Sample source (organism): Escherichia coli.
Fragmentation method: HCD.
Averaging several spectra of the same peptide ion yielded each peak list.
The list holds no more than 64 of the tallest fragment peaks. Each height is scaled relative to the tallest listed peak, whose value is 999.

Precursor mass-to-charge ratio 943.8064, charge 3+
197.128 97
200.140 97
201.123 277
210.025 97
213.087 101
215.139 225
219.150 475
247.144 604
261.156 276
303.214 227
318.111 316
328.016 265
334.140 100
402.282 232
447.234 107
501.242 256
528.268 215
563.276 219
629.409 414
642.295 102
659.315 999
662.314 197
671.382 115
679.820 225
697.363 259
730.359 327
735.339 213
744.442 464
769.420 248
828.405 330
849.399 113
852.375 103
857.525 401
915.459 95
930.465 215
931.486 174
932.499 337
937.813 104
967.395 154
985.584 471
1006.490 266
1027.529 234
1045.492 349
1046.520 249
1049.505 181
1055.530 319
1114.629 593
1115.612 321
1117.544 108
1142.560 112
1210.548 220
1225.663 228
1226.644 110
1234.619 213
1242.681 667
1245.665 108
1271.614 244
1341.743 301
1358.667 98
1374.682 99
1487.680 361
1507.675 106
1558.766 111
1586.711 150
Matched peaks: 303.21 [y2], 402.28 [y3], 629.41 [y5], 744.44 [y6], 857.53 [y7], 985.58 [y8], 1114.63 [y9], 501.24 [b4], 697.36 [b6], 828.41 [b7], 1055.53 [b9], 528.27 [b9(2+)], 1142.56 [b10], 1271.61 [b11], 679.82 [b12(2+)], 1487.68 [b13], 1225.66 [y10-H2O], 1226.64 [y10-NH3], 563.28 [b10-NH3(2+)], 735.34 [b13-H2O(2+)], 849.40 [b15-H2O(2+)], 1027.53 [a9], 937.81 [parent-H2O(3+)], 197.13 [internal-PV], 201.12 [internal-LS]
What it could be: {"TNREPVMNLSESEVQ[+0.9840]EQLDNLVKR": "likely", "TNREPVMNLSESEVQEQ[+0.9840]LDNLVKR": "unlikely", "TNREPVMN[+0.9840]LSESEVQEQLDNLVKR": "unlikely"}
The doubt is over which residue is modified.